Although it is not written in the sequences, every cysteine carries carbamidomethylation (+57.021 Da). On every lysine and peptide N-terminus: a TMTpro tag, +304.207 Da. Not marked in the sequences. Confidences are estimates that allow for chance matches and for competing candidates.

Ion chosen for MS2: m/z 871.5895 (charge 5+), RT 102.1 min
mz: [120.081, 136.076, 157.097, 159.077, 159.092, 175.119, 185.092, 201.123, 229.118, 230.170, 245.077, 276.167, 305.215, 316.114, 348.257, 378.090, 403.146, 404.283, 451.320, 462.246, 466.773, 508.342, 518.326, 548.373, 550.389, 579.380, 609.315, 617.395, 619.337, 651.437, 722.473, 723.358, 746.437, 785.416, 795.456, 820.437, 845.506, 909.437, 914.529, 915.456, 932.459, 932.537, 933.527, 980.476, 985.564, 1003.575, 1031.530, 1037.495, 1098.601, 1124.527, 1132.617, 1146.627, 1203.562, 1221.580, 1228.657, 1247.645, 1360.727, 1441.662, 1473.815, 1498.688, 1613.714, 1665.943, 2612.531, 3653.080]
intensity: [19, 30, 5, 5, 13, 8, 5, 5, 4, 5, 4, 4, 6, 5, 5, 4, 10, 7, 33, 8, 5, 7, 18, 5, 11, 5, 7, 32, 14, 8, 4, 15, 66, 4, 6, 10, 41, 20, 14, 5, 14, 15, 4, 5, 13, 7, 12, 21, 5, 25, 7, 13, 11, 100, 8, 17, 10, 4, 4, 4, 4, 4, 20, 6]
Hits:
1. VNVEVSAEDLLTCCGIQCGDGCNGGYPSGAWNFWTR (prob. 99%)
Elemental formula: C179[13C]7H278N50[15N]2O61S4 | Precursor mass error: -4.5 ppm | Intensity explained: 73% | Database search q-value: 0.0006 | Order not fixed by the main ion series: T12-N23, G25-Y26
Labelled peaks: 120.081: imm(F), 136.076: imm(Y), 157.097: int(PS-CO), 159.077: int(SA), 159.092: imm(W), 175.119: y1, 185.092: int(PS), 201.123: int(VE-CO), 229.118: int(VE), 245.077: int(ED), 276.167: y2, 305.215: cleaved tag, 316.114: int(AED), 378.090: int(CCG), 403.146: int(SAED), 404.283: b1, 462.246: y3, 518.326: b2, 609.315: y4, 617.395: b3, 723.358: y5, 746.437: b4, 845.506: b5, 909.437: y6, 914.529: b6-H2O, 932.537: b6, 980.476: y7, 985.564: b7-H2O, 1003.575: b7, 1037.495: y8, 1124.527: y9, 1132.617: b8, 1203.562: y10-H2O, 1221.580: y10, 1247.645: b9, 1360.727: b10, 1441.662: y12, 1473.815: b11, 1498.688: y13

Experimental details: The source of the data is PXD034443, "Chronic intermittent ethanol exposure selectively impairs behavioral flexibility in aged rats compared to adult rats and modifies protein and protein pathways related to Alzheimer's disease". Sample from Rattus norvegicus. Experimental condition: material: hippocampus; time: young adult (8 weeks old at start); tmt mix: ethanol gavage and water gavage rats; fraction: 24. The digesting enzyme was trypsin. Instrument | Q Exactive HF.